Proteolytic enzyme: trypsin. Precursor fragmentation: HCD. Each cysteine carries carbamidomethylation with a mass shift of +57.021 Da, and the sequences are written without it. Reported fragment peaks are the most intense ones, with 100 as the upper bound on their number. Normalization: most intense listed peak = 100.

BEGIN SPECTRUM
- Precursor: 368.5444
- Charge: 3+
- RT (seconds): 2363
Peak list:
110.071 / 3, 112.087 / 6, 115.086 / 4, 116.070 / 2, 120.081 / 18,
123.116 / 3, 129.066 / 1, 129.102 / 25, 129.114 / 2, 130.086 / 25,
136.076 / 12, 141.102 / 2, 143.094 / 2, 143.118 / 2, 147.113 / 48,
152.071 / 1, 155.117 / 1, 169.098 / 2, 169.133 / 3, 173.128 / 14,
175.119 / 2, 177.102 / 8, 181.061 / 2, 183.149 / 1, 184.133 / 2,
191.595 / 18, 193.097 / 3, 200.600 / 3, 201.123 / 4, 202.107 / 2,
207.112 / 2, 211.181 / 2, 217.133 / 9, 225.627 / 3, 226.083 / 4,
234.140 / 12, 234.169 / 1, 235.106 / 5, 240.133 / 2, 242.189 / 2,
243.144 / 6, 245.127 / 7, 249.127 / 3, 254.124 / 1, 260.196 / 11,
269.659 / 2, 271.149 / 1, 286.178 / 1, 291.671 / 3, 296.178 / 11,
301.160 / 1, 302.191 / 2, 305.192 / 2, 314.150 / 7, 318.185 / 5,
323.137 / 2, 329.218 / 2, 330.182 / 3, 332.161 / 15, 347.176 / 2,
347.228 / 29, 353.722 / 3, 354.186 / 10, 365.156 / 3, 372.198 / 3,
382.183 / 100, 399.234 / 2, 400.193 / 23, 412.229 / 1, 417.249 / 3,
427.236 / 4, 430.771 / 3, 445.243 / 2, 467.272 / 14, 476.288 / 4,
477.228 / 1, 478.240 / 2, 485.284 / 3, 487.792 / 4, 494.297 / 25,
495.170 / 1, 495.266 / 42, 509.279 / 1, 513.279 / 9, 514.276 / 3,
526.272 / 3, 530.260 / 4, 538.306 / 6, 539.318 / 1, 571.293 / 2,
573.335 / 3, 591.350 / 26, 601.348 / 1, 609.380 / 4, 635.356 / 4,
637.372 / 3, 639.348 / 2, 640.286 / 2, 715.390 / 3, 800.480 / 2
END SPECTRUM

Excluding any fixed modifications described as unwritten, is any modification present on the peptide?
No, none to report.

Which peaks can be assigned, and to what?
imm(R-NH3) 112.087
imm(F) 120.081
y1-H2O 129.102
imm(R) 129.114
y1-NH3 130.086
y1 147.113
internal SI-CO 173.128
b3-H2O(2+) 191.595
b3(2+) 200.600
internal SI 201.123
internal FS-CO 207.112
internal PF-CO 217.133
b2-H2O 226.083
internal FS 235.106
internal PF 245.127
y2 260.196
internal NR 271.149
y5(2+) 296.178
internal PFS-H2O 314.150
y3-H2O 329.218
internal PFS 332.161
y3 347.228
a3 372.198
b3-H2O 382.183
b3 400.193
y7(2+) 430.771
internal LPFS 445.243
y4-H2O 476.288
a4 485.284
y8(2+) 487.792
y4 494.297
b4-H2O 495.266
b4 513.279
y5-H2O 573.335
y5 591.350

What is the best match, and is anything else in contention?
{"ENRLPFSIK": "99%"}

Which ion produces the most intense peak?
m/z 382.183 is identified as b3-H2O, representing the first 3 residues (ENR), charge 1+ after loss of water.